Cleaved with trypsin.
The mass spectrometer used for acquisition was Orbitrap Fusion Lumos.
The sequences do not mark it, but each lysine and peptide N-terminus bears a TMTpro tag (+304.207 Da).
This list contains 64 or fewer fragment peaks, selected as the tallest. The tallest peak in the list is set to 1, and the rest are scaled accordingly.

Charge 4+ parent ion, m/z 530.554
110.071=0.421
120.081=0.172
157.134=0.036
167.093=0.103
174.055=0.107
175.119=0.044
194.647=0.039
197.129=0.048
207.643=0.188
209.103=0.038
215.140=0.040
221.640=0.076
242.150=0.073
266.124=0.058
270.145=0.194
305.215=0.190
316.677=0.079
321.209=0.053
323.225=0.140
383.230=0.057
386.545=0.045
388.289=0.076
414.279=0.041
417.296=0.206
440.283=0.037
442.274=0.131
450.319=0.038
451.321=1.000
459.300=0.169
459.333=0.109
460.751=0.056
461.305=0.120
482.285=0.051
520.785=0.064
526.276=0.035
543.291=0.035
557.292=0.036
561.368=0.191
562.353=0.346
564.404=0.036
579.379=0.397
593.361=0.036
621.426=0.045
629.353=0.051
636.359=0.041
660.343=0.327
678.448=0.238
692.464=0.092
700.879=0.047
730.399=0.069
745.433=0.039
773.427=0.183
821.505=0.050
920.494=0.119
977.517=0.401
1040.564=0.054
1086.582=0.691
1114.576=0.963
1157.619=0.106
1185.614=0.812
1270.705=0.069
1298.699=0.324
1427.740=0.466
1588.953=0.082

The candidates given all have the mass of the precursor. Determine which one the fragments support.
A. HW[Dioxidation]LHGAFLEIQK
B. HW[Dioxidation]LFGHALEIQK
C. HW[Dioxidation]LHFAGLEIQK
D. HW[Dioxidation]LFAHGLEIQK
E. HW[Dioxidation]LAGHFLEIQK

Answer: B
For the b and y ions, the match counts are 11 for A, 15 for B, 11 for C, 13 for D and 11 for E.

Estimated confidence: 0.90
Identified fragments:
immonium H: 110.07
immonium F: 120.08
internal-HA: 209.10
b(1)++: 221.64
internal-IQ: 242.15
internal-GHA: 266.12
tag ion: 305.22
a(1)+: 414.28
b(1)+: 442.27
y(1)+: 451.32
b(4)++: 460.75
y(2)-H2O+: 561.37
y(2)-NH3+: 562.35
y(2)+: 579.38
b(2)+: 660.34
y(3)+: 692.46
a(3)+: 745.43
b(3)+: 773.43
y(4)+: 821.51
b(4)+: 920.49
b(5)+: 977.52
a(6)+: 1086.58
b(6)+: 1114.58
a(7)+: 1157.62
b(7)+: 1185.61
a(8)+: 1270.71
b(8)+: 1298.70
b(9)+: 1427.74